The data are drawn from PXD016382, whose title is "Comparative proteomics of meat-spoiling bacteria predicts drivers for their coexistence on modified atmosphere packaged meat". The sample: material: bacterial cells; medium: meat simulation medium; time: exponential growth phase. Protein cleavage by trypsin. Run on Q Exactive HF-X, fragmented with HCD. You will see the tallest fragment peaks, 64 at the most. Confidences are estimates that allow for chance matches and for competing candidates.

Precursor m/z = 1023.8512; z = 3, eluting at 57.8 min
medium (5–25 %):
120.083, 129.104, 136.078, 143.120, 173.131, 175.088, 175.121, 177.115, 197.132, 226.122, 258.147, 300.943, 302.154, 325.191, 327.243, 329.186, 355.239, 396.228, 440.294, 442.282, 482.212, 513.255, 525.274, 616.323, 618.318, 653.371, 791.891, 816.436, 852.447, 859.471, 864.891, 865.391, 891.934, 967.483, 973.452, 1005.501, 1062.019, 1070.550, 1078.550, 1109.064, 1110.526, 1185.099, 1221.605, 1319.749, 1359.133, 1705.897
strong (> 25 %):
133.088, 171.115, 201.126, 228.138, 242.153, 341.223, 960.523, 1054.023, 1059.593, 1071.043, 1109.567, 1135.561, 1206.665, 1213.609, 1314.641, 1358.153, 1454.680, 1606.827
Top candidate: GLALSW[Oxidation]GVYPQVAEKPSSTDDMFNLATR (75%)
Neutral mass: 3068.532 Da
Marked peaks: Imm-F (120.083), Imm-Y (136.078), a2 (143.120), b2 (171.115), int(LS-CO) (173.131), y1 (175.121), int(LS) (201.126), int(PQ) (226.122), int(QV) (228.138), b3 (242.153), int(EK) (258.147), int(PQV) (325.191), a4 (327.243), int(AEK) (329.186), b4 (355.239), int(PQVA) (396.228), y4-H2O (442.282), int(PQVAE) (525.274), int(PQVAEK) (653.371), y14++ (791.891), y7 (852.447), y16++ (891.934), y8 (967.483), y18++ (1005.501), y19++ (1054.023), y20++ (1135.561), y21++ (1185.099), y22++ (1213.609), y23++ (1314.641), y24++ (1358.153), y13 (1454.680)